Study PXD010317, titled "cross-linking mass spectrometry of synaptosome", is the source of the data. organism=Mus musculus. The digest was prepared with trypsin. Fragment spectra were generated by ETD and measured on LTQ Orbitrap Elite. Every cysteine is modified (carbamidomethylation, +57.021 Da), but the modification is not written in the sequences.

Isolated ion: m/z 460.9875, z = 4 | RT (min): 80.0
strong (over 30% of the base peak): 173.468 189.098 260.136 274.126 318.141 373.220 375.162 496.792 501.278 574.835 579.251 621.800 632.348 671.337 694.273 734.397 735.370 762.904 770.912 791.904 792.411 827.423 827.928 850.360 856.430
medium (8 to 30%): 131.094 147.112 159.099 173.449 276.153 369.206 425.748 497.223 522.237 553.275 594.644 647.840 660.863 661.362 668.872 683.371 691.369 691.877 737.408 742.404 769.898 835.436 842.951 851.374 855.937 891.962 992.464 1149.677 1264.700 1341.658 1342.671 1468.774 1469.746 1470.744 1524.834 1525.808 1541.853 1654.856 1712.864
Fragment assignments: z1 = 131.094, y1 = 147.112, c2 = 189.098, z2 = 260.136, y2 = 276.153, c3 = 318.141, z6 2+ = 369.206, z3 = 373.220, c4 = 375.162, z7 2+ = 425.748, z9 2+ = 496.792, z4 = 501.278, c5 = 522.237, c11 2+ = 553.275, z10 2+ = 574.835, c6 = 579.251, c12 2+ = 621.800, z11 2+ = 632.348, z12 2+ = 660.863, c13 2+ = 671.337, c7 = 694.273, z13 2+ = 734.397, c14 2+ = 735.370, z6 = 737.408, z14 2+ = 762.904, c15 2+ = 791.904, c15 2+ iso1 = 792.411, z15 2+ = 827.423, z15 2+ iso1 = 827.928, c16 2+ = 856.430, c10 = 992.464, z10+H = 1149.677, z11+H = 1264.700, c13 = 1341.658, c14 = 1469.746, c14 iso1 = 1470.744, z14+H = 1525.808, z15+H = 1654.856
Proposed peptide: GNEGFGDRAALHVQLEK
Confidence: high
Next best: n/a
Molecular formula: C79H125N25O26
Calculated mass: 1839.9228 Da
Precursor mass error: -1.0 ppm
Share of listed intensity explained: 72%
Cleavages seen: 14 of 16
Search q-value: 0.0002
Neutral mass: 1839.921 Da
Order not shown by the fragments: G1-N2